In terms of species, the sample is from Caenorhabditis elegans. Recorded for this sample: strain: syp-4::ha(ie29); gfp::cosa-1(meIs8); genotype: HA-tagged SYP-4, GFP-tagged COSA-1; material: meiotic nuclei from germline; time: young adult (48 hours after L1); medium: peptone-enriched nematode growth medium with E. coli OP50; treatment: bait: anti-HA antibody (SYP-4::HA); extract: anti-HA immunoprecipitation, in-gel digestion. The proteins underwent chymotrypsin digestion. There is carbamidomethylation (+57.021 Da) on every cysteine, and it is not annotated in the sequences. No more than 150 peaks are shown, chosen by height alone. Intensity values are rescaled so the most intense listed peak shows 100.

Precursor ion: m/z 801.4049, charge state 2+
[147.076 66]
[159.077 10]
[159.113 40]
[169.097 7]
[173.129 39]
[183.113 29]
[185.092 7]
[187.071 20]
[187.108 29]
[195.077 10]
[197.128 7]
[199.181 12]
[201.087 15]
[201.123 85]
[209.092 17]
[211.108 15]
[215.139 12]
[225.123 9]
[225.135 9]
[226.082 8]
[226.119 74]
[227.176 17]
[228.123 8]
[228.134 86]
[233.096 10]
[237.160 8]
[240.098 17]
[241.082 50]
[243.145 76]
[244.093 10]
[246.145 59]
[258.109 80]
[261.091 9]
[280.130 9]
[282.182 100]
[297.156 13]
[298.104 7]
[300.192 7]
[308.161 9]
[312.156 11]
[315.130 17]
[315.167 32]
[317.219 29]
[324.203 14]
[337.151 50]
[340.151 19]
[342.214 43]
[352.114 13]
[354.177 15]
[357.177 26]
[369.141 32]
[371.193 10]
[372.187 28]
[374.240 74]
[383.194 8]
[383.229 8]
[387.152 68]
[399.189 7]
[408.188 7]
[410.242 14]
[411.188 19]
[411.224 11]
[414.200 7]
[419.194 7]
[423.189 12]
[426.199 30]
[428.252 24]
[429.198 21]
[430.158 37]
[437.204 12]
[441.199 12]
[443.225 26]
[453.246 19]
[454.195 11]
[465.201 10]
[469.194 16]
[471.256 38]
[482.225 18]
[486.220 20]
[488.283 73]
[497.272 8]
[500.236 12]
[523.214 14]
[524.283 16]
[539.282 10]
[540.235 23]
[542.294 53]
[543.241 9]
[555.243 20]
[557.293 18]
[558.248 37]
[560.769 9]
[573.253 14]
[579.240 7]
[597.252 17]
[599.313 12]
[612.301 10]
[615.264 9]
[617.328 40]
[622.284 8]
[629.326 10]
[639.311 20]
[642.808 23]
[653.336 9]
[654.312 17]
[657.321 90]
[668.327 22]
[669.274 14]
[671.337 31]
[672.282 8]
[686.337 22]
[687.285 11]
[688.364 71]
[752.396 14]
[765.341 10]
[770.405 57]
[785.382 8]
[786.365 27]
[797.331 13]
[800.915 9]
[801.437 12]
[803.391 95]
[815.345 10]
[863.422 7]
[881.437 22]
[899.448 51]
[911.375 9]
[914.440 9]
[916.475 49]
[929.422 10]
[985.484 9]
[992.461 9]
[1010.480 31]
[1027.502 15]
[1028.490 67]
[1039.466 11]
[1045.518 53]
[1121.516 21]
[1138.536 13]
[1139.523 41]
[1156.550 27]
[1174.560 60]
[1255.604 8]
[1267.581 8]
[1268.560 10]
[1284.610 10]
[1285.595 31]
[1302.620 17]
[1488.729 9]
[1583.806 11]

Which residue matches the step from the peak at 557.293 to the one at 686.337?
The spacing of 129.044 matches glutamate (E), whose residue mass is 129.043.

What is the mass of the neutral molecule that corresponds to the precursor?
The m/z less the proton mass (1.00728), all multiplied by 2, is 1600.795 Da.

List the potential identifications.
LSVQEEIDAENKVQ
How sure: 99%

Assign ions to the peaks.
282.182 = b3-H2O, 803.391 = y7, 228.134 = y2-H2O, 201.123 = b2, 258.109 = QE internal, 243.145 = NK internal, 374.240 = y3, 488.283 = y4, 688.364 = y6, 387.152 = QEE internal, 1028.490 = y9-NH3, 147.076 = y1, 1174.560 = y10, 246.145 = y2, 1045.518 = y9, 899.448 = y8-NH3, 916.475 = y8, 342.214 = NKV internal, 159.113 = SV-CO internal, 617.328 = y5, 173.129 = a2, 471.256 = y4-NH3, 430.158 = DAEN internal, 315.167 = SVQ internal, 369.141 = QEE-H2O internal, 671.337 = y6-NH3, 1285.595 = y11-NH3, 187.108 = SV internal, 183.113 = b2-H2O, 372.187 = ENK internal, 786.365 = y7-NH3, 1156.550 = y10-H2O, 357.177 = VQE internal, 443.225 = AENK internal, 428.252 = b4, 642.808 = y11-H2O++, 686.337 = b6, 668.327 = b6-H2O, 429.198 = EIDA internal, 486.220 = VQEE internal, 187.071 = DA internal, 557.293 = b5, 1302.620 = y11, 240.098 = QE-H2O internal, 315.130 = AEN internal, 354.177 = ENK-H2O internal, 1027.502 = y9-H2O, 201.087 = AE internal, 410.242 = b4-H2O, 297.156 = SVQ-H2O internal, 599.313 = y5-H2O, 500.236 = QEEI internal, 411.224 = b4-NH3, 1284.610 = y11-H2O, 539.282 = b5-H2O, 159.077 = DA-CO internal, 244.093 = EN internal, 985.484 = b9, 914.440 = b8, 1488.729 = y13, 226.082 = EN-H2O internal, 785.382 = y7-H2O, 300.192 = b3, 169.097 = SV-H2O internal

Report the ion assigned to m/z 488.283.
m/z 488.283 = y4; the last 4 residues (NKVQ), charge 1+.

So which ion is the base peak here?
The ion observed at m/z 282.182 is b3-H2O. It represents the first 3 residues (LSV), charge 1+ after loss of water.

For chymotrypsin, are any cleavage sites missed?
No cut occurred after L1, so the count is 1.

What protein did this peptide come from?
Mitochondrial Ribosomal Protein, Small (mrps-30, O61818), residues 488 to 501.